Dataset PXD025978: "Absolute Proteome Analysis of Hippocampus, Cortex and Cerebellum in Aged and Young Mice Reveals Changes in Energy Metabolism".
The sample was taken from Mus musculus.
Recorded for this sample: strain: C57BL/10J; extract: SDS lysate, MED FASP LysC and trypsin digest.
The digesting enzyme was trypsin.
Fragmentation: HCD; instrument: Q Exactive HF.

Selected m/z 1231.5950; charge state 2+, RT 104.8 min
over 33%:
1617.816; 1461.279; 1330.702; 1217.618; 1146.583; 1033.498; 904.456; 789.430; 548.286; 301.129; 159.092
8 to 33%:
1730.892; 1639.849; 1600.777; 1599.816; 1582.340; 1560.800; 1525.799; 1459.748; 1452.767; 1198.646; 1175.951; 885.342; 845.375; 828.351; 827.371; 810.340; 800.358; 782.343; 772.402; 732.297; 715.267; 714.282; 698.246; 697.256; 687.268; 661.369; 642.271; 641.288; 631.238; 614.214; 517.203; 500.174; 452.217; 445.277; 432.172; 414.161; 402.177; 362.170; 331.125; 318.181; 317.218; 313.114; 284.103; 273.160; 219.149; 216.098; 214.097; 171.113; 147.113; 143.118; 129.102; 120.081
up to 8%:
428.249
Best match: WNTDNTLGTEIAIEDQICQGLK 99%
Modified residues: none
Formula: C105H168N28O38S
Theoretical neutral mass: 2461.1795 Da
Explained intensity: 73%
Organism: Mus musculus
Measured neutral mass: 2461.175 Da
Order taken from the database: W1-N2, N5-T6, G20-L21
Fragment ions: 147.113: y1 | 317.218: y3 | 445.277: y4 | 548.286: y5 | 661.369: y6 | 789.430: y7 | 904.456: y8 | 1033.498: y9 | 1146.583: y10 | 1217.618: y11 | 1330.702: y12 | 1459.748: y13 | 1560.800: y14 | 1617.816: y15 | 1730.892: y16 | 301.129: b2 | 402.177: b3 | 517.203: b4 | 732.297: b6 | 845.375: b7 | 129.102: y1-18 | 428.249: y4-17 | 772.402: y7-17 | 1599.816: y15-18 | 1600.777: y15-17 | 284.103: b2-17 | 500.174: b4-17 | 714.282: b6-18 | 715.267: b6-17 | 827.371: b7-18 | 828.351: b7-17 | 143.118: int LG-28 | 171.113: int LG | 216.098: int NT | 313.114: int NTD-18 | 331.125: int NTD | 432.172: int TDNT | 159.092: Imm-W